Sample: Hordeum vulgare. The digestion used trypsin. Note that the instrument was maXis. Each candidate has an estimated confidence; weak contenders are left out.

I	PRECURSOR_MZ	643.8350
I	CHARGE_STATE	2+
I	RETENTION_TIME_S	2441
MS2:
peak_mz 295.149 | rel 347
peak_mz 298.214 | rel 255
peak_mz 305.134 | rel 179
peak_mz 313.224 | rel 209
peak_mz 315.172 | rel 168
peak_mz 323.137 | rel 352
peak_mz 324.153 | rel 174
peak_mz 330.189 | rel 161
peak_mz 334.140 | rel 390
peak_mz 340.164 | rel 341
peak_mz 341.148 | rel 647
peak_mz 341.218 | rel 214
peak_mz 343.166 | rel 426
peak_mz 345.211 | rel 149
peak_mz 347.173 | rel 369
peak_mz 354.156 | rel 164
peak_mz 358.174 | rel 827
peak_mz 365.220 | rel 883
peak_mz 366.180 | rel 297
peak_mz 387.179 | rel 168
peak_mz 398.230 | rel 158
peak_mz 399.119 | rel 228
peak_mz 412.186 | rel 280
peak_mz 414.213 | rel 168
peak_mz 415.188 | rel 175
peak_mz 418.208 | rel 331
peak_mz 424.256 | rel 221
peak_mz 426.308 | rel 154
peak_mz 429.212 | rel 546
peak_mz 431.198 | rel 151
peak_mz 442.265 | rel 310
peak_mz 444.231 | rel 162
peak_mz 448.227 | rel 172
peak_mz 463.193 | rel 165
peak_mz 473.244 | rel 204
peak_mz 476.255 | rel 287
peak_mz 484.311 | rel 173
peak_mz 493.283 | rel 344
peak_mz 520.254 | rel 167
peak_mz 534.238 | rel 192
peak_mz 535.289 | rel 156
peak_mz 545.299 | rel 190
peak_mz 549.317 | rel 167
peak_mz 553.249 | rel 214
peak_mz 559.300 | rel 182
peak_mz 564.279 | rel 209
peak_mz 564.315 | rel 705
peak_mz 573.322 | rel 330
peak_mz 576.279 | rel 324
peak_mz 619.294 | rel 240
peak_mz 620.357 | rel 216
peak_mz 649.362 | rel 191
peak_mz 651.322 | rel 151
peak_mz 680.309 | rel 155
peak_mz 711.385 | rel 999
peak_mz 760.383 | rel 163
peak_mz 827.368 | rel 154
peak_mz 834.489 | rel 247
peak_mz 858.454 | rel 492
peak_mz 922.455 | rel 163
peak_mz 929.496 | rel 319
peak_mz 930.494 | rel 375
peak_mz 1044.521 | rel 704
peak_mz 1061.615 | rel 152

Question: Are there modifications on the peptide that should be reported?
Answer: The answer is no.

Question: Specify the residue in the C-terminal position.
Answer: K, lysine.

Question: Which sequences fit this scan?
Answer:
1. NKDAFFAQFAK: 0.99

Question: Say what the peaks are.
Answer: 334.140 = internal DAF; 340.164 = b3-H2O; 341.148 = b3-NH3; 347.173 = internal FAQ; 358.174 = b3; 365.220 = y3; 366.180 = internal AFF; 412.186 = b4-NH3; 418.208 = internal AQFA; 429.212 = b4; 476.255 = y4-NH3; 493.283 = y4; 564.315 = y5; 576.279 = b5; 711.385 = y6; 858.454 = y7; 922.455 = b8; 929.496 = y8; 930.494 = y8 M+1; 1044.521 = y9